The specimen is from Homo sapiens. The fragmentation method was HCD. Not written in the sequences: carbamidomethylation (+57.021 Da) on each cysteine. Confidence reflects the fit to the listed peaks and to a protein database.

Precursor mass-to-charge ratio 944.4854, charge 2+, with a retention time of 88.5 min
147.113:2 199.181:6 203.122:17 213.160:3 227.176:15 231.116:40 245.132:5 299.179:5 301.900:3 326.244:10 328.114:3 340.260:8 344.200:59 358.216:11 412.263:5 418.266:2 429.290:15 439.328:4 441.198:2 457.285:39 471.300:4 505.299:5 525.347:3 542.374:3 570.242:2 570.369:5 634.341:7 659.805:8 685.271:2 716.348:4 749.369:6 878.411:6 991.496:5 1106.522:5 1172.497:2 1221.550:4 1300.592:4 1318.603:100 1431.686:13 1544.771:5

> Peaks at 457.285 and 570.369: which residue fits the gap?
That is a gap of 113.084, so it matches leucine or isoleucine (L/I) (residue mass 113.084).

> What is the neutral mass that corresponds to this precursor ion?
1886.956 Da, calculated as (m/z − 1.00728) × 2.

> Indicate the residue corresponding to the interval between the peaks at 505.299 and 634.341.
The distance between the peaks is 129.042, which fits the residue mass of glutamate (E), 129.043.

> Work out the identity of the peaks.
y_1+ +K (147.11), y_4+ +TGL (418.27), y_5+ +S (505.30), y_6+ +E (634.34), y_7+ +D (749.37), y_8+ +E (878.41), y_9+ +I (991.50), y_10+ +D (1106.52), y_11+ +D (1221.55), y_12+ +P (1318.60), y_12++ (659.81), y_13+ +L (1431.69), y_13++ (716.35), y_14+ +L (1544.77), b_2+ +MV (231.12), b_3+ +I (344.20), b_4+ +L (457.29), b_5+ +L (570.37), y_12-H2O+ (1300.59), a_2+ (203.12), a_4+ (429.29), a_5+ (542.37), internal-IL-CO (199.18), internal-VI (213.16), internal-IL (227.18), internal-VIL (326.24), internal-PDD (328.11), internal-ILL (340.26), internal-VILL (439.33), internal-LPDD (441.20), internal-PDDIE (570.24), internal-PDDIED (685.27)

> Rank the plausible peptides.
MVILLPDDIEDESTGLK 99%

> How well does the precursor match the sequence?
That is an error of +0.8 ppm, since the calculated m/z is 944.4846.